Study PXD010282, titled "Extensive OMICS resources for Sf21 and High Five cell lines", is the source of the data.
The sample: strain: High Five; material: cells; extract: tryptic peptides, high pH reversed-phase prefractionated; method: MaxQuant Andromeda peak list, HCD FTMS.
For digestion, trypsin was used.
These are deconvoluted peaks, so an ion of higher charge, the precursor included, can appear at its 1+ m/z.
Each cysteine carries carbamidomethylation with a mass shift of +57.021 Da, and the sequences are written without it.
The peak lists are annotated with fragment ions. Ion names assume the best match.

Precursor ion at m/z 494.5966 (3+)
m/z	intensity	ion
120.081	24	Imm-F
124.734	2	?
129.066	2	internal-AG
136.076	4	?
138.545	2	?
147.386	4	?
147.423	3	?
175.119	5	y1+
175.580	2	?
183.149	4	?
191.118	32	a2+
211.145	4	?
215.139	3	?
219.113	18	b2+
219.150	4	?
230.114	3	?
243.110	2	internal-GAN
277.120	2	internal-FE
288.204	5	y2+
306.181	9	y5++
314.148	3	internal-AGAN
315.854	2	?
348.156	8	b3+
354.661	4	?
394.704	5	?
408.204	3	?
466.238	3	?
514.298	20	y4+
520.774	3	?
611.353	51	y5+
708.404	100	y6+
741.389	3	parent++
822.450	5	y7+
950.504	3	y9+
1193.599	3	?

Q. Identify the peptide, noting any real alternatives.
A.
  AFELAGANPPPELR (99%)

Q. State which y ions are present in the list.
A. y1, y2, y4, y5, y6, y7 and y9.

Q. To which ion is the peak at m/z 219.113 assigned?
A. The signal at m/z 219.113 is annotated b2+: the first 2 residues (AF), charge 1+.

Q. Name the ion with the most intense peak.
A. The peak at m/z 708.404 is y6+: the last 6 residues (PPPELR), charge 1+.

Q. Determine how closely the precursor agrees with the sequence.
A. Referenced to the computed m/z of 494.5964, the error is +0.4 ppm.